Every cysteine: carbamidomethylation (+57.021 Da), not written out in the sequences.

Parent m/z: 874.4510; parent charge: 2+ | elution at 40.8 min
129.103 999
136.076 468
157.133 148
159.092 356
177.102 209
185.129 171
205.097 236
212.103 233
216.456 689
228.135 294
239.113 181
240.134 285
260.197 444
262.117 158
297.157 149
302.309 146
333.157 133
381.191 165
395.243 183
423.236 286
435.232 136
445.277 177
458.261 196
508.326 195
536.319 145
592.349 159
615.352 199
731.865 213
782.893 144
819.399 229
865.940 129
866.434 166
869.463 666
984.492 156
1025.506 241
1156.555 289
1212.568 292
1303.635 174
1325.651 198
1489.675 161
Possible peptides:
#1 AITHLNNNFMFGQKL (confidence 99%)
PTMs: none; Share of listed intensity explained: 38%; Bond coverage: 9 of 14; Protein's organism: Homo sapiens; Termini: one end was not made by the enzyme; Order not shown by the fragments: A1-I2, N8-F9, G12-Q13, K14-L15
Peak identities: y2 (260.197) | y4 (445.277) | y5 (592.349) | y8 (984.492) | y10 (1212.568) | y11 (1325.651) | y12++ (731.865) | b2 (185.129) | b4 (423.236) | b5 (536.319) | b9 (1025.506) | b10 (1156.555) | b11 (1303.635) | a2 (157.133) | a4 (395.243) | a5 (508.326) | prec-NH3++ (865.940) | internal FGQ (333.157) | prec-NH3++ isotope (866.434)

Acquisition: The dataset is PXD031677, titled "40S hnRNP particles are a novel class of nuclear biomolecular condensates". This one is from Homo sapiens. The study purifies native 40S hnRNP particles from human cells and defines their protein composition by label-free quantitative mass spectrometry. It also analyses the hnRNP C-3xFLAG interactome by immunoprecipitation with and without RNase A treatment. Digested with trypsin.